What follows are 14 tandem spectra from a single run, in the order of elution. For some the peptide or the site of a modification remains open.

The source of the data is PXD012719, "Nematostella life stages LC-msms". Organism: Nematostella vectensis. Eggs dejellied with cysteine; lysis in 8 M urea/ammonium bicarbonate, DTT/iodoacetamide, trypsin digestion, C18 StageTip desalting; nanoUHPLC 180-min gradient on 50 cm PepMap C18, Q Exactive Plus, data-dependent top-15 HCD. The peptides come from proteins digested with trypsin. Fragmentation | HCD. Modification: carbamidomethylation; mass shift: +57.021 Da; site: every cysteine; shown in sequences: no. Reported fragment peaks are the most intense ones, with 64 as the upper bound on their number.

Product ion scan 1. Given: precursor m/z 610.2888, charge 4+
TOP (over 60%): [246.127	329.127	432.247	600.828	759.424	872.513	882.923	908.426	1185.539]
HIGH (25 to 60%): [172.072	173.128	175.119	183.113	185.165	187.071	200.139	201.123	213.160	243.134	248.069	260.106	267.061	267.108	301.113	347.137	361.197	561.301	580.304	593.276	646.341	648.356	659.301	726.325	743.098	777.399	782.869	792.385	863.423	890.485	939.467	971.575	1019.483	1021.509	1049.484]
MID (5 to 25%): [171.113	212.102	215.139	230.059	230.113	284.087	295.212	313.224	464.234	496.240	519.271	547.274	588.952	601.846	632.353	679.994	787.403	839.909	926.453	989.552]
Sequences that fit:
* NGEVCISILHEPGEDKYGYEK with an M+1 precursor 0.99
Annotated peaks:
172.072  b2+
284.087  b3-NH3+
301.113  b3+
496.240  y4+
588.952  y15+++
593.276  y10++
659.301  y5+
679.994  y17+++
726.325  y12++
782.869  y13++
787.403  y6+
882.923  y15++
939.467  y16++
1019.483  y17++
1185.539  y10+

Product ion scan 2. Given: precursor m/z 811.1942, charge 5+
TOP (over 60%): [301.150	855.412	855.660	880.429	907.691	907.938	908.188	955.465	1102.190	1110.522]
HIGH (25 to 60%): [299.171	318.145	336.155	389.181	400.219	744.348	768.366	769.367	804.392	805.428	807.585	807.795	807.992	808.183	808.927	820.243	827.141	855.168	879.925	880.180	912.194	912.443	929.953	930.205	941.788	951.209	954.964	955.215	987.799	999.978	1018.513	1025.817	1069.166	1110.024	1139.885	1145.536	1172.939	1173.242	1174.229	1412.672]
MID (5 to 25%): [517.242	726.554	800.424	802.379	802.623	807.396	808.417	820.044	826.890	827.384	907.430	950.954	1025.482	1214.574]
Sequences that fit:
* SFTAQVIVMNHPGEIHAGYSPVLDCHTAHIACKFDK with an M+1 precursor 0.85
* SFTAQVIVMN[Deamidated]HPGEIHAGYSPVLDCHTAHIACKFDK 0.05
Annotated peaks under the best match:
299.171  internal-AQV
301.150  internal-TAQ
318.145  b3-H2O+
336.155  b3+
389.181  b4-H2O+
400.219  internal-TAQV
517.242  b5-H2O+
744.348  y12++
768.366  y6+
769.367  y6+ M+1
804.392  b15-NH3++
807.396  precursor-H2O^5
807.585  precursor-NH3^5
907.938  y15++
941.788  y25+++
999.978  y17++
1018.513  y8+
1025.482  y27+++
1025.817  y27+++ M+1
1069.166  y28+++
1102.190  y29+++
1110.024  y19++
1110.522  b21-NH3++
1139.885  y30+++
1145.536  y20++

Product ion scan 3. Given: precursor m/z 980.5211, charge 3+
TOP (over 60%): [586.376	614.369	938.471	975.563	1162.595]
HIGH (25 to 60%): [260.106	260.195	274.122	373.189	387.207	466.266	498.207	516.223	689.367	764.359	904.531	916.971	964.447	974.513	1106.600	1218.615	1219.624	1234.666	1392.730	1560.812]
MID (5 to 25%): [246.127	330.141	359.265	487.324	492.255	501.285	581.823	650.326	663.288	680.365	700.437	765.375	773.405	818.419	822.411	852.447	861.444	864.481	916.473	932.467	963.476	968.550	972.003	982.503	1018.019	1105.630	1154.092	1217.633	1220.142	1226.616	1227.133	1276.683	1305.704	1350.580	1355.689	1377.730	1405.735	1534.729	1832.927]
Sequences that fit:
* KVCLIPVSAHGTNPASAQMAGFNVQVIK with an M+2 precursor 0.99
Annotated peaks:
246.127  internal-CL-CO
260.106  internal-VC
260.195  y2+
274.122  internal-CL
359.265  y3+
373.189  internal-VCL
387.207  internal-CLI
487.324  y4+
492.255  internal-PVSAH
501.285  b4+
581.823  b11++
586.376  a5+
614.369  b5+
680.365  b13-H2O++
689.367  b13++
700.437  y6+
773.405  b15++
852.447  b17++
904.531  y8+
916.473  b18++
916.971  y18++
968.550  b9+
975.563  y9+
1105.630  b10+
1106.600  y10+
1154.092  y23-NH3++
1162.595  y23++
1217.633  y11-NH3+
1234.666  y11+
1305.704  y12+
1355.689  y26++
1377.730  b13+
1392.730  y13+
1560.812  y15+
1832.927  y18+

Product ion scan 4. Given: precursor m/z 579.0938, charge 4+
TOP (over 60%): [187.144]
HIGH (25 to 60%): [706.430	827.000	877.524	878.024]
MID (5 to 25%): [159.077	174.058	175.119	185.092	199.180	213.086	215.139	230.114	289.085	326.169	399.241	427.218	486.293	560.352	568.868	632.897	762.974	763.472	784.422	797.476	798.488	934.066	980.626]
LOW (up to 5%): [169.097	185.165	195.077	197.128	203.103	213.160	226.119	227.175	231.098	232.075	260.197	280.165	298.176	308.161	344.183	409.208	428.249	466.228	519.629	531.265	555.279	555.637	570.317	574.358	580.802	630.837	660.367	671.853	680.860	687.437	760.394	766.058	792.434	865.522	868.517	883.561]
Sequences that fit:
* TIETLTGALFQRPPLISAVKR with an M+2 precursor 0.99
Annotated peaks:
159.077  internal-TG
175.119  y1+
187.144  a2+
197.128  b2-H2O+
199.180  internal-LI-CO
203.103  internal-ET-CO
213.086  internal-ET-H2O
215.139  b2+
227.175  internal-LI
230.114  internal-TGA
231.098  internal-ET
326.169  b3-H2O+
344.183  b3+
427.218  b4-H2O+
560.352  y5+
568.868  y10++
632.897  y11++
706.430  y12++
762.974  y13++
763.472  y13++ M+1
798.488  y14++
827.000  y15++
868.517  y16-H2O++
877.524  y16++
878.024  y16++ M+1
934.066  y17++
980.626  y9+

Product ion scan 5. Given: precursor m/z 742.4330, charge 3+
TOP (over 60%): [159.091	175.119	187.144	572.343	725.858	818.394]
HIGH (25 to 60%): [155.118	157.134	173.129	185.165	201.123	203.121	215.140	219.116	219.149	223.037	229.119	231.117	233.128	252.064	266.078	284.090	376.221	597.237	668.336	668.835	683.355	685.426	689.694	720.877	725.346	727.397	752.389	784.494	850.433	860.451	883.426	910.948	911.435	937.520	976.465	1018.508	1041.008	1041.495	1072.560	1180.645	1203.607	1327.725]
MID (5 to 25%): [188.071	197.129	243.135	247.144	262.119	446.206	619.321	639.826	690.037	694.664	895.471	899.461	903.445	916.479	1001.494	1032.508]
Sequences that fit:
* FVAISLHVAGGGAFLVLPVTQK with an M+1 precursor 0.90
Annotated peaks:
219.149  a2+
247.144  b2+
376.221  y3+
572.343  y5+
685.426  y6+
784.494  y7+
1180.645  b13+
1327.725  b14+

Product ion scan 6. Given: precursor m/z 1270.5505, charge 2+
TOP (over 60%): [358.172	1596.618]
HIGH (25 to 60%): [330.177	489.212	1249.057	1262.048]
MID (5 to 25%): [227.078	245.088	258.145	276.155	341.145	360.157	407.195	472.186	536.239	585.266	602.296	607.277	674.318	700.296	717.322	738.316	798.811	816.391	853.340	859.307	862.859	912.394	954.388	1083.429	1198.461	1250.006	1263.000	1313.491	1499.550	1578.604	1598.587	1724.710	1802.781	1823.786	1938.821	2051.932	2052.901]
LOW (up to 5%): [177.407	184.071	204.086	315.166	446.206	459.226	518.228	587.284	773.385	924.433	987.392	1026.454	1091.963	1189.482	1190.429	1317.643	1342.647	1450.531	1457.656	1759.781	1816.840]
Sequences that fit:
* [Carbamyl]-SNIMLDVKPWDDETDMAEMEK 0.90
Annotated peaks:
227.078  b2-H2O+
245.088  b2+
258.145  y2-H2O+
276.155  y2+
330.177  a3+
341.145  b3-NH3+
358.172  b3+
360.157  internal-MLD
407.195  y3+
459.226  internal-MLDV
472.186  b4-NH3+
489.212  b4+
518.228  y4-H2O+
536.239  y4+
585.266  b5-NH3+
602.296  b5+
607.277  y5+
700.296  b6-NH3+
717.322  b6+
738.316  y6+
798.811  y13++
816.391  b7+
853.340  y7+
862.859  y14++
912.394  y15++
954.388  y8+
1026.454  y17++
1083.429  y9+
1091.963  y18++
1198.461  y10+
1262.048  precursor-NH3++
1313.491  y11+
1342.647  b11+
1578.604  y13-H2O+
1596.618  y13+
1724.710  y14+
1802.781  b15+
1823.786  y15+
1938.821  y16+

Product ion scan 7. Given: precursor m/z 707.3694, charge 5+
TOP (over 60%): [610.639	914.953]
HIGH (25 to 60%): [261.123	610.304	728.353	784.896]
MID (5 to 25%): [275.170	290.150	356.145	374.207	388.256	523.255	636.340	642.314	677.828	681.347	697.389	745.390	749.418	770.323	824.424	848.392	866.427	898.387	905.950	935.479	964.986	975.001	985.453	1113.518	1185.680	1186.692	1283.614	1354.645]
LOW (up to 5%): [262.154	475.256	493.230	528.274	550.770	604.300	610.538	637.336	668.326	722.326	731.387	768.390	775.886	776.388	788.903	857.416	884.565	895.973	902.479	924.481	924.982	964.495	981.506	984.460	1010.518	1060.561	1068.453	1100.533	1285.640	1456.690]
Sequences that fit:
* MSKPVTTPEEIAQVATISANGDKNIGELISSAMK with an M+2 precursor 0.90
Annotated peaks:
261.123  y2-NH3+
523.255  y5+
550.770  b10++
636.340  y6+
637.336  y12-NH3++
728.353  b7-NH3+
745.390  b7+
749.418  y7+
788.903  y15++
824.424  y16++
924.481  y18++
924.982  y18++ M+1
935.479  y9+
975.001  y19++
1010.518  y20++
1100.533  b10+

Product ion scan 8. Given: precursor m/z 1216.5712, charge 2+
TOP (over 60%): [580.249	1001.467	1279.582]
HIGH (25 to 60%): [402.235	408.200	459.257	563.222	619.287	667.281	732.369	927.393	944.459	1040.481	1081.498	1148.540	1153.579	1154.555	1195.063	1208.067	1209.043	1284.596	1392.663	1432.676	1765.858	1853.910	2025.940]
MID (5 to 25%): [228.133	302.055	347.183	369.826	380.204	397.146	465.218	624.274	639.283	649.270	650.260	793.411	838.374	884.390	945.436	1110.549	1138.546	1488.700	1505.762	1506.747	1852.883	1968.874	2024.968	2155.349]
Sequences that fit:
* [Carbamyl]-NLHGDSPYLIMFGPDICGPGTK 0.85
* something else 0.15
Annotated peaks:
380.204  a3+
397.146  internal-HGDS
402.235  y4+
408.200  b3+
459.257  y5+
465.218  b4+
563.222  b5-NH3+
580.249  b5+
619.287  y6+
639.283  a6+
649.270  b6-H2O+
650.260  b6-NH3+
667.281  b6+
732.369  y7+
927.393  b8+
944.459  y9+
1001.467  y10+
1040.481  b9+
1081.498  y20++
1148.540  y11+
1153.579  b10+
1208.067  precursor-NH3++
1279.582  y12+
1284.596  b11+
1392.663  y13+
1488.700  b13+
1505.762  y14+
1765.858  y16+
1852.883  y17+
2024.968  y19+

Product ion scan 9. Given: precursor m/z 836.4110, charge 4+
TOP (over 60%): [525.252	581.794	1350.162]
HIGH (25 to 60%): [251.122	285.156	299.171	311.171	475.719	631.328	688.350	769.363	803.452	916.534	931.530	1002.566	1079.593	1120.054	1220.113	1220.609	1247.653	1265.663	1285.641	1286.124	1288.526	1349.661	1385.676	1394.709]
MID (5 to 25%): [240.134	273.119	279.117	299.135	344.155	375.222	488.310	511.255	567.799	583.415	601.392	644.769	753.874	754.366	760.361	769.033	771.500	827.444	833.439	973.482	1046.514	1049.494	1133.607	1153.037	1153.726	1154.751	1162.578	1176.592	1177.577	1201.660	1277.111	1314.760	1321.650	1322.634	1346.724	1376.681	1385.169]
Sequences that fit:
* NIASGGAAGAMSLFFVYSLDYCRTRLANDAK with an M+3 precursor 0.85
* something else 0.15
Annotated peaks:
251.122  y5-NH3++
299.171  b3+
1046.514  y17++
1120.054  y18++
1176.592  y19++
1220.113  y20++
1220.609  y20++ M+1
1277.111  b24++
1285.641  y21++
1349.661  y23++
1350.162  y23++ M+1
1376.681  y24-NH3++
1385.169  y24++
1385.676  y24++ M+1

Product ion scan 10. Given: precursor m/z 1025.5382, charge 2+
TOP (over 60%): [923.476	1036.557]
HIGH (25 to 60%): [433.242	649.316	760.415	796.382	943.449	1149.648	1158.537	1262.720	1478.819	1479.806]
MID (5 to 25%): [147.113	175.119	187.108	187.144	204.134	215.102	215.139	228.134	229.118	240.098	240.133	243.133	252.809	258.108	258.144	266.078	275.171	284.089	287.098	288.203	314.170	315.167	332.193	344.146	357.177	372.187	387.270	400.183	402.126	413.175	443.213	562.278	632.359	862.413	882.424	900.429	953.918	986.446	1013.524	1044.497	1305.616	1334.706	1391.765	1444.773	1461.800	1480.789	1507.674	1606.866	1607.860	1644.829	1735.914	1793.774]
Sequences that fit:
* VDVEQSELLLYQNMVLR with an M+1 precursor 0.99
Annotated peaks:
175.119  y1+
187.108  a2+
215.102  b2+
215.139  internal-EL-CO
229.118  internal-VE
240.098  internal-EQ-H2O
243.133  internal-EL
258.108  internal-EQ
288.203  y2+
314.170  b3+
344.146  internal-DVE
357.177  internal-VEQ
387.270  y3+
443.213  b4+
632.359  y5+
760.415  y6+
882.424  b8-H2O+
900.429  b8+
923.476  y7+
1013.524  b9+
1036.557  y8+
1149.648  y9+
1262.720  y10+
1391.765  y11+
1461.800  y12-NH3+
1478.819  y12+
1606.866  y13+
1607.860  y13+ M+1
1735.914  y14+

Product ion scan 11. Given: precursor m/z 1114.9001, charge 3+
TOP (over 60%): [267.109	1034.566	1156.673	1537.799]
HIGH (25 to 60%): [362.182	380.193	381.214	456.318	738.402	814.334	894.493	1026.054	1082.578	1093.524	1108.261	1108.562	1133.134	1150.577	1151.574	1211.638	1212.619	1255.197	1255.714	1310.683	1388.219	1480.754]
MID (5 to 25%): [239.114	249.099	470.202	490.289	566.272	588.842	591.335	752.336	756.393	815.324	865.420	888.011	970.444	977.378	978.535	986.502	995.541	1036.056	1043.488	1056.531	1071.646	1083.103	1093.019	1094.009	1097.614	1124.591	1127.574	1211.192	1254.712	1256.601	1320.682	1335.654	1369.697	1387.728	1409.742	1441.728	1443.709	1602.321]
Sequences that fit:
* LLQCGADYLHLDVMDGHFVPNLTFGAPLVK with an M+2 precursor 0.50
* something else 0.50
Annotated peaks:
456.318  y4+
1043.488  b18++
1093.019  b19++
1093.524  b19++ M+1
1108.562  precursor-NH3+++
1156.673  y11+
1480.754  b13-H2O+

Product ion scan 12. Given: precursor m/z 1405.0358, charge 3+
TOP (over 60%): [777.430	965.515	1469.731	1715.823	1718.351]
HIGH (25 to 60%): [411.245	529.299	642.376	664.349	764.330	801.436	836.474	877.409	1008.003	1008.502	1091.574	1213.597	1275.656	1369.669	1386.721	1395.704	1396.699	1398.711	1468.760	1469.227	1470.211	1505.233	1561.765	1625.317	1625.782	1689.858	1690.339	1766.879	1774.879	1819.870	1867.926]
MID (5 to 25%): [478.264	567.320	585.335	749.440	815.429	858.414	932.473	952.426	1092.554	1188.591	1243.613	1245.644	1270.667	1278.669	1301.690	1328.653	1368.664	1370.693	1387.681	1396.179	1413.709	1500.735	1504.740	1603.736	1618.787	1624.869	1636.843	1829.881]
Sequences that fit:
* KYSVWIGGSILASLSTFQQMWISKQEYDESGPAIVHR with an M+1 precursor 0.85
* something else 0.15
Annotated peaks:
411.245  y3+
478.264  b4+
664.349  b5+
749.440  y7+
777.430  b6+
836.474  y8+
858.414  y15++
965.515  y9+
1008.003  y17++
1008.502  y17++ M+1
1091.574  b10+
1243.613  y11+
1398.711  precursor-H2O+++
1469.227  y25++
1469.731  y25++ M+1
1500.735  y13+
1504.740  y26++
1505.233  y26++ M+1
1689.858  y30++
1715.823  y15+
1718.351  y31++
1774.879  y32++
1867.926  y33++

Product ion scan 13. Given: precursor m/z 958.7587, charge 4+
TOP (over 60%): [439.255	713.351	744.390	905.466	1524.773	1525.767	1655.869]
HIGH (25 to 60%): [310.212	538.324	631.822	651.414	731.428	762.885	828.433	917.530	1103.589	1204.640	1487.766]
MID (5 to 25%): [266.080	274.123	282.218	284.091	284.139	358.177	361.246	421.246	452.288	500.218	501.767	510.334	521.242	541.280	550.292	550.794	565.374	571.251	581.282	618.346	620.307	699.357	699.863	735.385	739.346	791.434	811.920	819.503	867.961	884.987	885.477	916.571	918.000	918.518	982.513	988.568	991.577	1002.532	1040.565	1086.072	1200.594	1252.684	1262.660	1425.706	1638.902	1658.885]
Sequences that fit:
* CIVAHPINPPYYVPLVEVIPAPWTDASVIEQTIK with an M+2 precursor 0.99
Annotated peaks:
274.123  b2+
284.139  internal-PW
310.212  internal-VPL
358.177  internal-PPY
361.246  y3+
439.255  internal-PLVE
500.218  internal-PWTD
501.767  b9++
521.242  internal-PPYY
538.324  internal-PLVEV
541.280  b10-H2O++
550.292  b10++
550.794  b10++ M+1
571.251  internal-PWTDA
581.282  b5+
618.346  y5+
620.307  internal-PPYYV
631.822  b11++
713.351  b12++
731.428  y6+
735.385  y13-H2O++
744.390  y13++
762.885  b13++
791.434  b7+
828.433  y15++
867.961  b15++
884.987  y16++
905.466  b8+
917.530  y8+
988.568  y9+
1002.532  b9+
1103.589  y10+
1204.640  y11+
1262.660  b11+
1425.706  b12+
1487.766  y13+
1524.773  b13+
1525.767  b13+ M+1
1655.869  y15+

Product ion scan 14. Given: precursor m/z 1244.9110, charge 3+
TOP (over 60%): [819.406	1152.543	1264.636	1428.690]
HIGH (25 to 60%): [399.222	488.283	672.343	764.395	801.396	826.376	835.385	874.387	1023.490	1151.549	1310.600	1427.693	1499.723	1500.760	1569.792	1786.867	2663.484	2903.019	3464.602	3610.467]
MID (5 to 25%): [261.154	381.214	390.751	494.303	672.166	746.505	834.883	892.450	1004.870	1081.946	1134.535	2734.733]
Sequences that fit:
* SPLTICFPEYTGSNTYEEAAAYIQMQFENLNK with an M+3 precursor 0.90
Annotated peaks:
261.154  y2+
381.214  b4-H2O+
399.222  b4+
488.283  y4+
494.303  b5-H2O+
672.343  b6+
764.395  y6+
801.396  b7-H2O+
819.406  b7+
892.450  y7+
1023.490  y8+
1134.535  y9-NH3+
1151.549  y9+
1152.543  y9+ M+1
1264.636  y10+
1427.693  y11+
1428.690  y11+ M+1